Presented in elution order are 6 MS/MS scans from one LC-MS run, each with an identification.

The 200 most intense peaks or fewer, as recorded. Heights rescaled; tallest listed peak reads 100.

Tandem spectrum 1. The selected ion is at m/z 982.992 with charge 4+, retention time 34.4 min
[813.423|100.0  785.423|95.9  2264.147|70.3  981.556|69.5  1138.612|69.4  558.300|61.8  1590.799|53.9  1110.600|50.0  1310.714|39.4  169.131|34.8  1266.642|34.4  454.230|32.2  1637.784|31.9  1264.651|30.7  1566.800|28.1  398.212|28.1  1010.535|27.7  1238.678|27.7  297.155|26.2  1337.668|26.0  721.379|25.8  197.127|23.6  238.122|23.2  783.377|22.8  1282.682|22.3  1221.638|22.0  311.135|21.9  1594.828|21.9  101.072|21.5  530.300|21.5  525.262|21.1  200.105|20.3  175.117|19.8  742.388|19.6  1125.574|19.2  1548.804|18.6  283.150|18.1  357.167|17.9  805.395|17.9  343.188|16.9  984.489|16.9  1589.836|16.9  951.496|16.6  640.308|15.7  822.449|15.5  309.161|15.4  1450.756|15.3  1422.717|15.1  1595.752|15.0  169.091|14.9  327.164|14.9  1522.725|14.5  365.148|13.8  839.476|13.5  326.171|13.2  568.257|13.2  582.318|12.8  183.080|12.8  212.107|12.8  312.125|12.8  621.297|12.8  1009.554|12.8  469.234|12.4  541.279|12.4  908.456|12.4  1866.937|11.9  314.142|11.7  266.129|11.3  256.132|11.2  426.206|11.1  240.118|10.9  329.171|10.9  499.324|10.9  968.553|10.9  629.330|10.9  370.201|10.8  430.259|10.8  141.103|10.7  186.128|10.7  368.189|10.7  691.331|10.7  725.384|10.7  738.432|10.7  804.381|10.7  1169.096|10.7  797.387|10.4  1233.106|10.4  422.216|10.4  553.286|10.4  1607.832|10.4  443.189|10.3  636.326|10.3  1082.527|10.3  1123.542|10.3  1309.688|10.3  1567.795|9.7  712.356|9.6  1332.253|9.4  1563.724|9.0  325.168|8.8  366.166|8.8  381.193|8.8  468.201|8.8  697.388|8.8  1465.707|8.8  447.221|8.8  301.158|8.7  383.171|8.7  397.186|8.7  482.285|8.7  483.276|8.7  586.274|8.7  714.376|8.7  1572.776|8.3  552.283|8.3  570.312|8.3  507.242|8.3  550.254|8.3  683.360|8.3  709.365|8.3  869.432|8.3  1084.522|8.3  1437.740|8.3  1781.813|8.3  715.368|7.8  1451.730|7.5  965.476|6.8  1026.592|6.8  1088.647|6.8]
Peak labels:
ion	m/z
y1	175.12
y7	738.43
y8	839.48
y16	1607.83
y19	1866.94
y23	2264.15
y33^2+	1637.78
b5	558.30
b7	742.39
b8	813.42
b10	1009.55
b12	1266.64
b13	1337.67
y4-17	482.29
y8-17	822.45
y9-17	951.50
y12-17	1264.65
y14-17	1422.72
y16-18	1589.84
y16-17	1590.80
y23-18^2+	1123.54
y29-18^2+	1451.73
b5-17	541.28
b8-18^2+	398.21
b9-17^2+	447.22
b18-18^2+	908.46
a8	785.42
a13	1309.69
PAQ internal	297.16
PVE internal	326.17
TQP internal	327.16
PVEQ internal	454.23
immonium Q	101.07
Peptide: TRATQPSAPVEQAQEAPAQTSTAPASAPSEETPAAPARR
Posterior probability: 0.90
PTMs: none | Theoretical neutral mass: 3927.9311 Da | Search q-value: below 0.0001 | Organism: Corynebacterium glutamicum | Precursor neutral mass: 3927.939 Da

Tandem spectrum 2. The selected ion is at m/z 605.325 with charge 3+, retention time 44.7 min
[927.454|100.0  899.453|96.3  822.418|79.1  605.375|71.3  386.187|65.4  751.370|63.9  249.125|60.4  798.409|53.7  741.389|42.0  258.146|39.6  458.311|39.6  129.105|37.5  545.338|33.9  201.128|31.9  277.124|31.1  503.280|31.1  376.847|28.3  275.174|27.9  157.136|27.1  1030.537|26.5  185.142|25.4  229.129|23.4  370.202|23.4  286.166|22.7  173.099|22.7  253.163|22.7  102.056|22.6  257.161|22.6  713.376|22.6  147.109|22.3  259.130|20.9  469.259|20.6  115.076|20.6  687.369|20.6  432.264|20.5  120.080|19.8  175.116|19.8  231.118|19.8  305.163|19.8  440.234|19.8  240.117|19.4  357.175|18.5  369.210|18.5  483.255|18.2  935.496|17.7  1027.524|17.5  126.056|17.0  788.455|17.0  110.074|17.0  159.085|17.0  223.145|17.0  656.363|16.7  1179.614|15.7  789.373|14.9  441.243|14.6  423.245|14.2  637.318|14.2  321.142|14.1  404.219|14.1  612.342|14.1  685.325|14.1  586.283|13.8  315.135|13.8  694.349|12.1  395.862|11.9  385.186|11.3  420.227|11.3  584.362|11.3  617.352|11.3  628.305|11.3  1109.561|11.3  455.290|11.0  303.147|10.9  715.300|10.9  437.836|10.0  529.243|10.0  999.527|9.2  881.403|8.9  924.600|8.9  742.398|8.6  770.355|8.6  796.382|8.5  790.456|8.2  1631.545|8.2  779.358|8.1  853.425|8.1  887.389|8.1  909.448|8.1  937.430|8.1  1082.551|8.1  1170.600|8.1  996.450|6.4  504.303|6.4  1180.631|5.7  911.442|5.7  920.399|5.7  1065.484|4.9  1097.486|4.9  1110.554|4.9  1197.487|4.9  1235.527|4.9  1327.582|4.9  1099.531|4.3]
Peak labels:
ion	m/z
y2	275.17
y3	404.22
y4	503.28
y7	788.46
b5	612.34
b6	741.39
b7	798.41
b8	927.45
y2-18	257.16
y2-17	258.15
y9-17	999.53
b8-18	909.45
b10-18	1109.56
a8	899.45
immonium E	102.06
b6 M+1	742.40
Peptide: IVRNEEGEVTAIVEQK
Posterior probability: 0.99
PTMs: none | Theoretical neutral mass: 1812.9581 Da | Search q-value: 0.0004 | Organism: Corynebacterium glutamicum | Precursor neutral mass: 1812.953 Da

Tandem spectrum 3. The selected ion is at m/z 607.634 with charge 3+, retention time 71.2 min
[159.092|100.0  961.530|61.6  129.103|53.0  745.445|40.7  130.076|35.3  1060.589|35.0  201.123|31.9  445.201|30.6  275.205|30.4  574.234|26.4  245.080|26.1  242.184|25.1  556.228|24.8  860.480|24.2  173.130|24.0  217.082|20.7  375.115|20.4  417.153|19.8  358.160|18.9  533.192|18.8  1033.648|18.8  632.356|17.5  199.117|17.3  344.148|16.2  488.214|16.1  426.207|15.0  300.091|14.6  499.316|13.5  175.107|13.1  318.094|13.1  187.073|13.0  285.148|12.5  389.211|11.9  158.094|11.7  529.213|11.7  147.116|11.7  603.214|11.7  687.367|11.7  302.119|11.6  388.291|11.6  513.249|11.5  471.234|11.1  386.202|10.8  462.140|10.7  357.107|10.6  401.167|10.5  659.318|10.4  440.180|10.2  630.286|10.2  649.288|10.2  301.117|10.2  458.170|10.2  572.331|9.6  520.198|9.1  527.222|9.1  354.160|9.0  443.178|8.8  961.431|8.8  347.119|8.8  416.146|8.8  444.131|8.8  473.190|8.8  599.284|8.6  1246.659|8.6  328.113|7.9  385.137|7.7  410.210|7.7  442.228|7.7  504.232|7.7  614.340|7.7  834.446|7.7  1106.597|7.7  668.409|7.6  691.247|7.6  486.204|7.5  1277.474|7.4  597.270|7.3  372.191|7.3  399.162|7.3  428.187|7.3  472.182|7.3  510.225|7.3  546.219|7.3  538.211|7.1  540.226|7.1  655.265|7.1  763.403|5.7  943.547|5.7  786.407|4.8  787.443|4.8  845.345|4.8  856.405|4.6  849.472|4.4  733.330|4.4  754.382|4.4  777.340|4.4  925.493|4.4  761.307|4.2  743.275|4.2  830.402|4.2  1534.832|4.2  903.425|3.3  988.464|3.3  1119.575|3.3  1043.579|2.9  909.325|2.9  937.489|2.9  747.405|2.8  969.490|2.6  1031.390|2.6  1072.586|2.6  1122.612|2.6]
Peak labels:
ion	m/z
y2	275.21
y3	388.29
y5	632.36
y6	745.45
y7	860.48
y8	961.53
y9	1060.59
y10	1246.66
b2	201.12
b7	761.31
b9	961.43
y1-18	129.10
y4-18	499.32
y5-18	614.34
y9-17	1043.58
a2	173.13
SDD internal	318.09
DLD internal	344.15
SGSD internal	347.12
LDE internal	358.16
GSDD internal	375.12
DLDE internal	473.19
immonium W	159.09
Peptide: LSGSDDWVTDLDELKK
Posterior probability: 0.99
PTMs: none | Theoretical neutral mass: 1819.8840 Da | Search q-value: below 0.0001 | Organism: Corynebacterium glutamicum | Precursor neutral mass: 1819.880 Da

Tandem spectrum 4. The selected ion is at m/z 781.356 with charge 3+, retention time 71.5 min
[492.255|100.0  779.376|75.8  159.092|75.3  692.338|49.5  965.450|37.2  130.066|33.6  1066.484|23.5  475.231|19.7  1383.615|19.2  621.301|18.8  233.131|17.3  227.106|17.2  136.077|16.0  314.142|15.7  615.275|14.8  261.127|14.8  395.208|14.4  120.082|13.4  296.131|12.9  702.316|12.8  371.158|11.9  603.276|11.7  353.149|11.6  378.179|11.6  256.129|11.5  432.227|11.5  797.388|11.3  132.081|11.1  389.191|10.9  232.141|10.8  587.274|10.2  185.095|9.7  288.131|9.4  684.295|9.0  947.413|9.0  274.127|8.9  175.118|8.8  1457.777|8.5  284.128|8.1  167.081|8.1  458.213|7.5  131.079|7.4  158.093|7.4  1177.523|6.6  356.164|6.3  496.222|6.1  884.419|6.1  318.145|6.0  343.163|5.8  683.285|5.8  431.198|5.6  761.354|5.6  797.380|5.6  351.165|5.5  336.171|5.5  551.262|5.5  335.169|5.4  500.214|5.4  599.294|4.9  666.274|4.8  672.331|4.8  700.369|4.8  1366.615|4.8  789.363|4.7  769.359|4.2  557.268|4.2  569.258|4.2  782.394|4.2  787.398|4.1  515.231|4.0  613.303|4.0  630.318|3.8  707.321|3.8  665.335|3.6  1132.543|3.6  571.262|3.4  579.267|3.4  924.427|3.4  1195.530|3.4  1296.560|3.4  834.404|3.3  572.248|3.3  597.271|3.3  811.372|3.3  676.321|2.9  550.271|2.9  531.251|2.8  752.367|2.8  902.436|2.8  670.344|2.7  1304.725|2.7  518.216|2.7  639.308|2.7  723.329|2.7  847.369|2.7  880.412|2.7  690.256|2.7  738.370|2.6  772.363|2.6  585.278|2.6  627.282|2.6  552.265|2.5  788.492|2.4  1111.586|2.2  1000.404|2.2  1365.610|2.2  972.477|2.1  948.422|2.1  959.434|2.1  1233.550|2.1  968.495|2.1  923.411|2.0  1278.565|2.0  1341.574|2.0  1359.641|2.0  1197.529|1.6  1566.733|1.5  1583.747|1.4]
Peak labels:
ion	m/z
y1	175.12
y2	232.14
y3	395.21
y4	492.26
y5	621.30
y6	692.34
y7	779.38
y8	965.45
y9	1066.48
y10	1195.53
y11	1296.56
y12	1383.62
y14	1583.75
b10	959.43
y1-17	158.09
y3-17	378.18
y4-17	475.23
y7-18	761.35
y10-18	1177.52
y11-18	1278.57
y12-18	1365.61
y12-17	1366.62
y14-17	1566.73
b6-18	515.23
PYG internal	318.15
GPES internal	371.16
PSFGPE internal	615.28
immonium F	120.08
immonium Y	136.08
immonium W	159.09
Peptide: GSPSFGPESISTETWSAEPYGR
Posterior probability: 0.99
PTMs: none | Theoretical neutral mass: 2341.0499 Da | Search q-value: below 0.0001 | Organism: Corynebacterium glutamicum | Precursor neutral mass: 2341.046 Da

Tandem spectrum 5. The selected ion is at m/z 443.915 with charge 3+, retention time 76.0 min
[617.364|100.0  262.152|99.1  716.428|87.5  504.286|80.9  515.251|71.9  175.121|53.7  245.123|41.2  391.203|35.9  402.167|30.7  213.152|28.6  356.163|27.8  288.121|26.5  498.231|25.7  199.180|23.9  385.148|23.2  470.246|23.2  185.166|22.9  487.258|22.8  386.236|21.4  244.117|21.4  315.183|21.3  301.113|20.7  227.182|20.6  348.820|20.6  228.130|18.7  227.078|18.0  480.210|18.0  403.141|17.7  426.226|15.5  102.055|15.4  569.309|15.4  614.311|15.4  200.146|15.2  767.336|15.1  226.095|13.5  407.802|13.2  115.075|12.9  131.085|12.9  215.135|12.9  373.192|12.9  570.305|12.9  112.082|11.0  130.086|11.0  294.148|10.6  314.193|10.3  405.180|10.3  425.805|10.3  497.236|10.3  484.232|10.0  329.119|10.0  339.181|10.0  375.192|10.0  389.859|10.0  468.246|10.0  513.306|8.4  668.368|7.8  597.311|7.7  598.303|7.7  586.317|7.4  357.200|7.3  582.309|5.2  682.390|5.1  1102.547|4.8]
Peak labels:
ion	m/z
y1	175.12
y2	262.15
y3	391.20
y4	504.29
y5	617.36
y6	716.43
b3	288.12
b4	402.17
b5	515.25
b6	614.31
y2-17	245.12
y3-18	373.19
y4-17	487.26
y9-17^2+	513.31
b5-18	497.24
b5-17	498.23
GEN internal	301.11
immonium E	102.06
Peptide: TGENLVVLLESR
Posterior probability: 0.99
PTMs: none | Theoretical neutral mass: 1328.7300 Da | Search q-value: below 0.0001 | Organism: Corynebacterium glutamicum | Precursor neutral mass: 1328.723 Da

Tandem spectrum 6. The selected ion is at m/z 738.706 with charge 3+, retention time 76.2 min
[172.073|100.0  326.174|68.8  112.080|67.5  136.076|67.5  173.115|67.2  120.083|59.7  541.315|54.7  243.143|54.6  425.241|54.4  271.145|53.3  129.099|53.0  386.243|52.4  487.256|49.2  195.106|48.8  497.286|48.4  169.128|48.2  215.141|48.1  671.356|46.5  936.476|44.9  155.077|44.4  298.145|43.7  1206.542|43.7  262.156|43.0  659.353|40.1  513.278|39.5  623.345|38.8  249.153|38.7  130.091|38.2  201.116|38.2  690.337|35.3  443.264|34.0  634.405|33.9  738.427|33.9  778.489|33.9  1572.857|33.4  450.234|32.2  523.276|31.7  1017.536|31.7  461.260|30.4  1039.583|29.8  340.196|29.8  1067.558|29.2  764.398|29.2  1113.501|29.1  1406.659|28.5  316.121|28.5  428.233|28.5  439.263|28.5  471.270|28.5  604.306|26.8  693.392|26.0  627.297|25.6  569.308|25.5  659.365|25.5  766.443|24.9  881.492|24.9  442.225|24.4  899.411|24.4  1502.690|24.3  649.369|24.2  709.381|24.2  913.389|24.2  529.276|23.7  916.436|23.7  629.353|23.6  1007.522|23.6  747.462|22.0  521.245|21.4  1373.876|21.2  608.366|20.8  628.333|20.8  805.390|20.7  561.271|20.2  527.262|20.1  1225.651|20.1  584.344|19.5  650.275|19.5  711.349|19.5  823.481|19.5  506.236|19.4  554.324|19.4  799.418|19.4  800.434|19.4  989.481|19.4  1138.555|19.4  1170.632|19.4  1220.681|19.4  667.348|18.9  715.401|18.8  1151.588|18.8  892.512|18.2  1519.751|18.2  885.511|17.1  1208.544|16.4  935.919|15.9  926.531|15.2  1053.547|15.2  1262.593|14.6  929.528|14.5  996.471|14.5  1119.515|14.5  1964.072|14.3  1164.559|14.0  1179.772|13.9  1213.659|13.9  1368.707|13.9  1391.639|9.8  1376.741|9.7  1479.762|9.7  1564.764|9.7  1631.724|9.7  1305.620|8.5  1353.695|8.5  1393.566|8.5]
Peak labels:
ion	m/z
y6	799.42
y9	1206.54
y10	1305.62
y11	1406.66
y12	1519.75
b2	172.07
b3	271.15
y12-17	1502.69
b5-17	450.23
a3	243.14
immonium F	120.08
immonium Y	136.08
Peptide: GNVVPVEITVYEDRSFDFK
Posterior probability: 0.90
PTMs: none | Theoretical neutral mass: 2213.1004 Da | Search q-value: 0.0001 | Organism: Corynebacterium glutamicum | Precursor neutral mass: 2213.096 Da

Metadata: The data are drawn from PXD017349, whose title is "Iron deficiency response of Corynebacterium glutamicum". Taxon: Corynebacterium glutamicum ATCC 13032. Cells disrupted by bead beating; soluble proteins digested in solution with trypsin; ultrafiltered through a 10 kDa filter; nanoLC-MS/MS shotgun (DDA) and SWATH-MS on a TripleTOF 6600. Sample conditions: strain: ATCC 13032; genotype: wild type; material: cells; medium: glucose minimal medium; time: late exponential phase; treatment: regular iron; dose: 36 µM iron. Protease for the digest: trypsin. The mass spectrometer was TripleTOF 6600.